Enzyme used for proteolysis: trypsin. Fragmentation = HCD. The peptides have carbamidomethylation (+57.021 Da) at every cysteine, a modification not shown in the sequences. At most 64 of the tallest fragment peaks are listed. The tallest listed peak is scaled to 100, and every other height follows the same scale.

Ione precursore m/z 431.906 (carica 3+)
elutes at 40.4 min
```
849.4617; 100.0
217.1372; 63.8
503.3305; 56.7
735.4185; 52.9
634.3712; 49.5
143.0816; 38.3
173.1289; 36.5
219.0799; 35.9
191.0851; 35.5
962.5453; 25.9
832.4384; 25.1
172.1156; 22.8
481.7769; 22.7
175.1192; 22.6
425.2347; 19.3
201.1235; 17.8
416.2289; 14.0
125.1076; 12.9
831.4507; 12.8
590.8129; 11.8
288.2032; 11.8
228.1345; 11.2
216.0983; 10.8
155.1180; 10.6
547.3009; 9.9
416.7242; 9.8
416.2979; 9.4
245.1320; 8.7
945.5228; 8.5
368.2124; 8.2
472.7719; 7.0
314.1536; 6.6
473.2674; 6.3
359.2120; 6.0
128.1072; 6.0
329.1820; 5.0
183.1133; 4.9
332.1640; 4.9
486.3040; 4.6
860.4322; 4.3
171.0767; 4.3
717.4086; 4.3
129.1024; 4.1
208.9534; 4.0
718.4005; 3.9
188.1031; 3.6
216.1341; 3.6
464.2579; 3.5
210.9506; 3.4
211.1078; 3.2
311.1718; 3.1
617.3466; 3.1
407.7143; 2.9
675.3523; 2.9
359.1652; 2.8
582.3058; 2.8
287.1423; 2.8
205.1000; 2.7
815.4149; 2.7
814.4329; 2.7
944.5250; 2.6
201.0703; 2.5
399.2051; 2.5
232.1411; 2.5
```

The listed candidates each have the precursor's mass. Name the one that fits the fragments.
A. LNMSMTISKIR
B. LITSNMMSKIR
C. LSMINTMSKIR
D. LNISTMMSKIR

Selected: C, LSMINTMSKIR.

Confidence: 99%
Peak identities: 173.1289 (a(2)), 175.1192 (y(1)), 183.1133 (b(2)-H2O), 188.1031 (internal NT-CO), 191.0851 (internal SM-CO), 201.0703 (internal SM-H2O), 201.1235 (b(2)), 216.0983 (internal NT), 216.1341 (internal SK), 217.1372 (internal MI-CO), 219.0799 (internal SM), 228.1345 (internal IN), 245.1320 (internal MI), 288.2032 (y(2)), 311.1718 (internal INT-H2O), 314.1536 (b(3)-H2O), 329.1820 (internal INT), 332.1640 (b(3)), 359.2120 (y(6)-H2O++), 368.2124 (y(6)++), 416.2289 (y(7)-H2O++), 416.2979 (y(3)), 416.7242 (y(7)-NH3++), 425.2347 (y(7)++), 472.7719 (y(8)-H2O++), 473.2674 (y(8)-NH3++), 481.7769 (y(8)++), 486.3040 (y(4)-NH3), 503.3305 (y(4)), 547.3009 (y(9)++), 590.8129 (y(10)++), 617.3466 (y(5)-NH3), 634.3712 (y(5)), 717.4086 (y(6)-H2O), 735.4185 (y(6)), 831.4507 (y(7)-H2O), 832.4384 (y(7)-NH3), 849.4617 (y(7)), 945.5228 (y(8)-NH3), 962.5453 (y(8))